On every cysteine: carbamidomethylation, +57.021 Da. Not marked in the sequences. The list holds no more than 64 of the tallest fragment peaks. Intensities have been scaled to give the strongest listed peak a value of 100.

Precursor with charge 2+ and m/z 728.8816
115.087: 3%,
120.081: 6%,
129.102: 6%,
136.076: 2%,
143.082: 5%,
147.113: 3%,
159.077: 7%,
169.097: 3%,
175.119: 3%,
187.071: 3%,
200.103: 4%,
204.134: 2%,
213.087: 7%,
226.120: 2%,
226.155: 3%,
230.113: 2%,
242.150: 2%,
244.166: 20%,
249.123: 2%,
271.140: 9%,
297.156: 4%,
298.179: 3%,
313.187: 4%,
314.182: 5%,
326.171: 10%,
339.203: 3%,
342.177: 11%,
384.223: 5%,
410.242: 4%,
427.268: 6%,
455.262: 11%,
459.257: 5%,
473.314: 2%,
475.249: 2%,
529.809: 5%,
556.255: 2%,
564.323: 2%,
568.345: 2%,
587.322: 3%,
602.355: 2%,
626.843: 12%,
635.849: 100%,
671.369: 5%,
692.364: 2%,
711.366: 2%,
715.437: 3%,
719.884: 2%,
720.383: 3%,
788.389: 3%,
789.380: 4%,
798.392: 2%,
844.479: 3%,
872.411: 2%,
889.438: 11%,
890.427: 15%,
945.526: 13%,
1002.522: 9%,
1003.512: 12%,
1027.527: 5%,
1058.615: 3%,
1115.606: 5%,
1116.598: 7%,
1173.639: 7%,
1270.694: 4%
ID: DAPN[+0.9840]LTELETKPK, probability 99%
Modifications: deamidation on N4; Chemical formula: C63H105N15O24; Intensity explained: 55%; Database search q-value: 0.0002; Measured neutral mass: 1455.749 Da
Peak annotations: 129.102 [y1-H2O], 147.113 [y1], 159.077 [a2], 169.097 [internal AP], 187.071 [b2], 213.087 [internal PN[+0.9840]], 226.155 [y2-H2O], 244.166 [y2], 326.171 [internal PN[+0.9840]L], 473.314 [y4], 529.809 [y9 2+], 587.322 [y10 2+], 602.355 [y5], 626.843 [y11-H2O 2+], 635.849 [y11 2+], 671.369 [y12 2+], 715.437 [y6], 719.884 [parent-H2O 2+], 720.383 [parent-H2O 2+ M+1], 844.479 [y7], 945.526 [y8], 1058.615 [y9], 1173.639 [y10], 1270.694 [y11]

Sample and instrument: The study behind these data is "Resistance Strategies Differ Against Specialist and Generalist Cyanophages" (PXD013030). Sample conditions: organism: Synechococcus; treatment: cyanophage infection. The digest was prepared with trypsin. Instrument: Q Exactive; fragmentation: HCD.